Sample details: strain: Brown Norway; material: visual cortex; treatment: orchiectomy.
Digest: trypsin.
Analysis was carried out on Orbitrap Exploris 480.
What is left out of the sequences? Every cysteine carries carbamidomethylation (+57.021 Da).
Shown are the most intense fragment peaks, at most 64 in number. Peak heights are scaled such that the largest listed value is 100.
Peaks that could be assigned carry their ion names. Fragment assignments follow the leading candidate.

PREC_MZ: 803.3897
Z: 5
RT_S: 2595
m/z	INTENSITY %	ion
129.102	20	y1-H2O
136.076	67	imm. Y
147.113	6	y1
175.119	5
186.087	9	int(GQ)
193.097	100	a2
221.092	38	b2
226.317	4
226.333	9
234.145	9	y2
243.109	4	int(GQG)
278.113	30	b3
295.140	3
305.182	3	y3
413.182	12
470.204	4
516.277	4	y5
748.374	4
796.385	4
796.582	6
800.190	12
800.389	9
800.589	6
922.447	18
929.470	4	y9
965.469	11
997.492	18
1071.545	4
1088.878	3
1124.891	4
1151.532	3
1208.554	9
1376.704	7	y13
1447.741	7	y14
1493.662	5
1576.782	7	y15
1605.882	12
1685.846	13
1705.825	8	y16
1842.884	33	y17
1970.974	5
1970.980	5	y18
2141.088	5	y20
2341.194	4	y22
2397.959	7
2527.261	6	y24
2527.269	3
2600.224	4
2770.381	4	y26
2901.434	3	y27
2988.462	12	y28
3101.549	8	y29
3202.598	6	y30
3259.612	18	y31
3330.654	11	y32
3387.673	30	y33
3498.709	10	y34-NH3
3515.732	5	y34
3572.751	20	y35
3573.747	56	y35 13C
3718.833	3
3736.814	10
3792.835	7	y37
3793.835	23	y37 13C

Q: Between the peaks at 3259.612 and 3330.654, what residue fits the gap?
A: The gap comes to 71.042. The residue that fits is alanine (A), residue mass 71.037.

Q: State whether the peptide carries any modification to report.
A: No modifications to list.

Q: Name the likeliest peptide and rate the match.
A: GYGYGQGAGTLSMDKGESLGIKHEEAPGHRPTTNPNASK
How sure: near certain
Not ruled out: nothing close

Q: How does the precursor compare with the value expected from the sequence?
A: Using the theoretical m/z of 803.3899, one obtains an error of -0.3 ppm.